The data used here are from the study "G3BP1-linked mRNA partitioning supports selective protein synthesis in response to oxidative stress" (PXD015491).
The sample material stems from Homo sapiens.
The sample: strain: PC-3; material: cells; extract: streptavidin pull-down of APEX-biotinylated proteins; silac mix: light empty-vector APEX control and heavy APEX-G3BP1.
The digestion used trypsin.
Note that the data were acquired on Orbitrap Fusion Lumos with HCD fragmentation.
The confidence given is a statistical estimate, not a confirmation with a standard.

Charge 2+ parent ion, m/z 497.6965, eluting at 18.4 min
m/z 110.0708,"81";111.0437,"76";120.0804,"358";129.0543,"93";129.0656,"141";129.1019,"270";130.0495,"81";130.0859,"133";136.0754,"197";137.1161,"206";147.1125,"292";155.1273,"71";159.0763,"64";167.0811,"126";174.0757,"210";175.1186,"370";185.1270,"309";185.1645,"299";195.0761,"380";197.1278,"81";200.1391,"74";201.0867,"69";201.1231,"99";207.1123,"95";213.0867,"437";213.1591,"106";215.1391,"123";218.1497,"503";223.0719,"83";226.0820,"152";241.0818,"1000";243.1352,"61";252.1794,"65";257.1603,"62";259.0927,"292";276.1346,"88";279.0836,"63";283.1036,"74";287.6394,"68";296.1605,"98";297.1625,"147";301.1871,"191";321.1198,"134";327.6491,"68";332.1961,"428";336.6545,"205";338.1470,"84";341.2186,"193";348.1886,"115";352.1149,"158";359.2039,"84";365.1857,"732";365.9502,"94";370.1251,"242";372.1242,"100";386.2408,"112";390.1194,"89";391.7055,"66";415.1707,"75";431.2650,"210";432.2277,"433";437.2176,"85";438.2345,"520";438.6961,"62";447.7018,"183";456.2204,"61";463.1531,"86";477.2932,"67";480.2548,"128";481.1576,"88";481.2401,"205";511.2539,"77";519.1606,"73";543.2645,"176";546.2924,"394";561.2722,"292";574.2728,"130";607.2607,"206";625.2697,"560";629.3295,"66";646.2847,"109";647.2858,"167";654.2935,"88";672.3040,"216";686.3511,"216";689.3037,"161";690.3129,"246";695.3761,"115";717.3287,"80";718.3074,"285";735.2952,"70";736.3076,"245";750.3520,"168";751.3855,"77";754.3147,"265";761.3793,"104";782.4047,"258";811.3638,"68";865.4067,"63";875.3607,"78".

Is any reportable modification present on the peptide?
Yes - cyclisation to pyroglutamate on the N-terminus and oxidation on M6.

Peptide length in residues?
Residues: 8.

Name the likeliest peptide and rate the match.
(pyro)-QEEEMM(ox)AK (0.95)

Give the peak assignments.
- y1-H2O, 129.1019
- y1-NH3, 130.0859
- y1, 147.1125
- y2-H2O, 200.1391
- y2-NH3, 201.1231
- a2, 213.0867
- y2, 218.1497
- b2-H2O, 223.0719
- b2, 241.0818
- y3-CH4SO, 301.1871
- b3-H2O, 352.1149
- y3, 365.1857
- b3, 370.1251
- y4-CH4SO, 432.2277
- b4-H2O, 481.1576
- y5-CH4SO, 561.2722
- y5-H2O, 607.2607
- y5, 625.2697
- y6-CH4SO, 690.3129
- y6-H2O, 736.3076
- y6, 754.3147

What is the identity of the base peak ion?
The annotation at m/z 241.0818 is b2, which stands for the first 2 residues (QE), charge 1+.

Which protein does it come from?
Myosin-9 (MYH9, P35579), residues 843 to 850.

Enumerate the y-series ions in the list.
y1, y2, y3, y5 and y6.

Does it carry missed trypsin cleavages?
There are none.